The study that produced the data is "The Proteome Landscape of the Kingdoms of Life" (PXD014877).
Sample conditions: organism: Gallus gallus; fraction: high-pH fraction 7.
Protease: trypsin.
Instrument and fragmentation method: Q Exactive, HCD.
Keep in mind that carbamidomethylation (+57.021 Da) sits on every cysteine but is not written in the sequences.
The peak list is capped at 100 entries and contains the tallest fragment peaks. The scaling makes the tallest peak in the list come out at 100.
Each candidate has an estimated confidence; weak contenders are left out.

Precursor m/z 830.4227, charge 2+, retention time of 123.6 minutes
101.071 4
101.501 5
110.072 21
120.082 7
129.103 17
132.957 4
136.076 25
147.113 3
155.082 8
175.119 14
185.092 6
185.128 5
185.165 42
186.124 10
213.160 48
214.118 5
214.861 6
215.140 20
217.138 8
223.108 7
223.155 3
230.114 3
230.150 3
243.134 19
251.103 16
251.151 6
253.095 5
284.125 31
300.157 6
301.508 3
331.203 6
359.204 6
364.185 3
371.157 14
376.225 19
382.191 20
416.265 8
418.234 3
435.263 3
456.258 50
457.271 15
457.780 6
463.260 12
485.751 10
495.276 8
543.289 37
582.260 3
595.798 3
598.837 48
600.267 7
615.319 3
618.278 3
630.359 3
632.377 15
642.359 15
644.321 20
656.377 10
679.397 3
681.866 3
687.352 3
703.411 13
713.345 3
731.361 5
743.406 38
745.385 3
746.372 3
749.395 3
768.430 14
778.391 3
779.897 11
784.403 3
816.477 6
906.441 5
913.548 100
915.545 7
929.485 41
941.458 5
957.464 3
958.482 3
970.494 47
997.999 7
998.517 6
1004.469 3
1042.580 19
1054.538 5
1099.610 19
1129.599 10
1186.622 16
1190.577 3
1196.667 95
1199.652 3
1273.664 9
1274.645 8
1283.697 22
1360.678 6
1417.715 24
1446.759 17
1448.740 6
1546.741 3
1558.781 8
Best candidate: IEGSSGSLWSISPPSR
P(correct): 99%
Competing matches: -
Modifications: none
Calculated mass: 1658.8264 Da
Matched intensity: 26%
Bonds covered: 14 of 15
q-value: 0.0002
Protein: Piezo type mechanosensitive ion channel component 1 (Er blood group) (PIEZO1, A0A8V0XUA2)
Location: 2236-2251
Protein's organism: Gallus gallus
Precursor neutral mass: 1658.831 Da
Residues whose order the peaks leave open: P14-S15
Interpreted peaks: y1 = 175.119, a2 = 215.140, b2 = 243.134, b3 = 300.157, y3 = 359.204, y4 = 456.258, y5 = 543.289, b7-H2O = 600.267, b7 = 618.278, y6 = 656.377, b8-H2O = 713.345, b8 = 731.361, y7 = 743.406, y8 = 929.485, b10 = 1004.469, y9 = 1042.580, y10 = 1129.599, y11 = 1186.622, y12 = 1273.664, y13 = 1360.678, y14 = 1417.715, y15 = 1546.741
Likely co-fragmented peptide: VIYSPGEPLAGTVTVR, 2+, precursor 829.96. Ions: b2 = 213.160, b3 = 376.225, y6 = 632.377, y7 = 703.411, b7 = 746.372, y9 = 913.548, y11 = 1099.610, y12 = 1196.667, y13 = 1283.697, y14 = 1446.759